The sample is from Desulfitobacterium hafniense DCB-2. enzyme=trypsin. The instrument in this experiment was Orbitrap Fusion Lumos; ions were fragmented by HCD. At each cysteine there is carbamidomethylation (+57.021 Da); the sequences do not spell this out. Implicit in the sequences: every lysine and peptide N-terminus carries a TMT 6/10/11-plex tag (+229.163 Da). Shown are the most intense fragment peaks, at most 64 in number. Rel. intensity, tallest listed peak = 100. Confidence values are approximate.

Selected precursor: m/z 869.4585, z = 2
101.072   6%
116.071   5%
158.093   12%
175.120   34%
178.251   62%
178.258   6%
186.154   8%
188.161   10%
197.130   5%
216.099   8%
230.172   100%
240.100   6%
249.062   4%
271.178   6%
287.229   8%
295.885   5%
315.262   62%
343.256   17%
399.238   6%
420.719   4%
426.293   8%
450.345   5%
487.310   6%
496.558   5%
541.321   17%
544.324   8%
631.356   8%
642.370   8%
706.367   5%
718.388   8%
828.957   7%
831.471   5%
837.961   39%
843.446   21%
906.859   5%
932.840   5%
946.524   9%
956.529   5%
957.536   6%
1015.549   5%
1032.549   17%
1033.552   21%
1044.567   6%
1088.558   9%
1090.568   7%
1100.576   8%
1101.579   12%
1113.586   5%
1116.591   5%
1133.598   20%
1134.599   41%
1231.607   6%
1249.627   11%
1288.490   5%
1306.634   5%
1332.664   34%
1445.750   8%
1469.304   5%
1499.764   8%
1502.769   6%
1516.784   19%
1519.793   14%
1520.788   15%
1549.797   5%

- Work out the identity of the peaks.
  175.120: y(1) +R
544.324: y(4) +QQL
631.356: y(5) +S
718.388: y(6) +S
831.471: y(7) +L
1032.549: y(9) +SN
1133.598: y(10) +T
343.256: b(1) +I
706.367: b(4) +M[+15.9949]DT
158.093: y(1)-NH3
271.178: y(2)-NH3
399.238: y(3)-NH3
1231.607: y(11)-NH3
426.293: b(2)-CH4SO
541.321: b(3)-CH4SO
642.370: b(4)-CH4SO
843.446: b(6)-CH4SO
956.529: b(7)-CH4SO
315.262: a(1)
101.072: imm Q
230.172: cleaved tag
957.536: b(7)-CH4SO isotope
1033.552: y(9) isotope

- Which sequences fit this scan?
  IM[+15.9949]DTSNLSSQQLR
Reliability: firm, 99%

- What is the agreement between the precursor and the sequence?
  Calc. m/z 869.4538, error +5.4 ppm.

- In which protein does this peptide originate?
  Nucleotide-binding protein Dhaf_4722 (Dhaf_4722, B8FYW5), residues 140 to 152.